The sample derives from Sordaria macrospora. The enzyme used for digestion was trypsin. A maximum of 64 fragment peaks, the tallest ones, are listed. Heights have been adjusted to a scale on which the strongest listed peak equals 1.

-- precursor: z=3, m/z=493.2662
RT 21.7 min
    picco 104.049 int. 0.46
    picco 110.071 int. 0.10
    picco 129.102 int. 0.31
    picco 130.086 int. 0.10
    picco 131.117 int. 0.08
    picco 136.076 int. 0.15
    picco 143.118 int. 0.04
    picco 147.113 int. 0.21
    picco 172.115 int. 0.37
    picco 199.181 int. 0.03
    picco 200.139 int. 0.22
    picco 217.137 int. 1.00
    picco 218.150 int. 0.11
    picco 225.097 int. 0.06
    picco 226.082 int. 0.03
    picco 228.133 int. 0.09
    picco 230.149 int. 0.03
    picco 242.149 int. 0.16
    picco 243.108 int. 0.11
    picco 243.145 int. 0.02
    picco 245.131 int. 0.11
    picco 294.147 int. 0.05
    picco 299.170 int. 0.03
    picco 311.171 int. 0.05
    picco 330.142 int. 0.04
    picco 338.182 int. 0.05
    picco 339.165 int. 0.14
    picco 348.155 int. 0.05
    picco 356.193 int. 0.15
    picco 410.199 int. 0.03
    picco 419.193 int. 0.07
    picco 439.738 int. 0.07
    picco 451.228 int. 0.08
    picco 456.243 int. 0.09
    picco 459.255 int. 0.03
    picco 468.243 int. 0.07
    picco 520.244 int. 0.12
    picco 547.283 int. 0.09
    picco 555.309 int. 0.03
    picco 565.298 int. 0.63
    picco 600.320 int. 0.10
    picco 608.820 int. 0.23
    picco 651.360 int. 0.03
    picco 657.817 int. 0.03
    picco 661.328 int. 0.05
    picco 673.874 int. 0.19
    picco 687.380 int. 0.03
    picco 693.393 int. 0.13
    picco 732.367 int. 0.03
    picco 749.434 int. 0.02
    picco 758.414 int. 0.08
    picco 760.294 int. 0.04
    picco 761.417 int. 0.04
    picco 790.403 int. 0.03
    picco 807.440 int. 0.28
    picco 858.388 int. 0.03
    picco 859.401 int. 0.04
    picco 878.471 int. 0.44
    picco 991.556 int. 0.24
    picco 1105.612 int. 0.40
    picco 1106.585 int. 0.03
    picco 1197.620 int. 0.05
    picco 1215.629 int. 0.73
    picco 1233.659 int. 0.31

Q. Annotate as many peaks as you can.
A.
147.113	y1
218.150	y2
468.243	y4
565.298	y5
693.393	y6
807.440	y7
878.471	y8
439.738	y8++
991.556	y9
1233.659	y11
673.874	y12++
245.131	b2
600.320	b5
129.102	y1-H2O
130.086	y1-NH3
200.139	y2-H2O
547.283	y5-H2O
790.403	y7-NH3
608.820	y11-NH3++
217.137	a2
228.133	internal NL
242.149	internal LQ
243.108	internal QN
243.145	internal NK
299.170	internal NLA
330.142	internal PSY-H2O
348.155	internal PSY
356.193	internal LQN
419.193	internal PSYA
136.076	immonium Y

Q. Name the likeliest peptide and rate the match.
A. MLQNLANKPSYAK [secure, 99%]

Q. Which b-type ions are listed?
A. b2 and b5.